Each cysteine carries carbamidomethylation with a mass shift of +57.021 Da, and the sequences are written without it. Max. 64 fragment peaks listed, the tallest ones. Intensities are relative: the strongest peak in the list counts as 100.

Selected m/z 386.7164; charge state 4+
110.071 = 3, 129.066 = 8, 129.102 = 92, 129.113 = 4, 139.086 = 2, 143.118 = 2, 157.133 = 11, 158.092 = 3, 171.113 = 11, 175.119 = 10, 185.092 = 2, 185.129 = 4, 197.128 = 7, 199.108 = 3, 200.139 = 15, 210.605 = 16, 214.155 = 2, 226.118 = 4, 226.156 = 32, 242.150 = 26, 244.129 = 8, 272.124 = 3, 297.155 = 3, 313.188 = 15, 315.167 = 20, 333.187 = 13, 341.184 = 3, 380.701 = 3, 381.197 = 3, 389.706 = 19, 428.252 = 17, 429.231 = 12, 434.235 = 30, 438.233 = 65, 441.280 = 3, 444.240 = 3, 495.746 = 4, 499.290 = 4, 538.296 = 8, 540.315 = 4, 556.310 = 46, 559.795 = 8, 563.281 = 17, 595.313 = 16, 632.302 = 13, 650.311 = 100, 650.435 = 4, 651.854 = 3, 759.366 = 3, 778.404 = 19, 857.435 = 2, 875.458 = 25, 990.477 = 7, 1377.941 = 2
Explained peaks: 129.066 internal-GA | 129.113 imm R | 143.118 a2 | 157.133 internal-AI-CO | 158.092 y1-NH3 | 171.113 b2 | 175.119 y1 | 185.129 internal-AI | 200.139 internal-AK | 214.155 a3 | 226.156 internal-PK | 242.150 b3 | 244.129 internal-KD | 313.188 internal-PKS | 315.167 internal-AKD | 333.187 y3 | 341.184 internal-KDP | 380.701 y7-H2O 2+ | 381.197 y7-NH3 2+ | 389.706 y7 2+ | 428.252 internal-IAKD | 429.231 y8-H2O 2+ | 434.235 y4 | 438.233 y8 2+ | 495.746 y9 2+ | 559.795 y10 2+ | 563.281 y5 | 595.313 y11 2+ | 632.302 y6-H2O | 650.311 y6 | 651.854 y12 2+ | 778.404 y7 | 875.458 y8 | 990.477 y9
Peptide: LGAIAKDPKSETGTR (high)
PTMs: none | Precursor mass error: -0.0 ppm | Explained intensity: 72% | Bond coverage: 12 of 14 | Protein match: Collagen alpha-2(VI) chain (COL6A2, P12110) | Observed mass: 1542.836 Da | Order not shown by the fragments: L1-G2, G13-T14

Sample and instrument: The material is from Homo sapiens. Sample conditions: material: aortic valve leaflet; extract: 4 M guanidine hydrochloride extract (core matrisome), deglycosylated. Digestion of the proteins employed trypsin. Spectra were acquired by HCD fragmentation; the instrument was Q Exactive HF.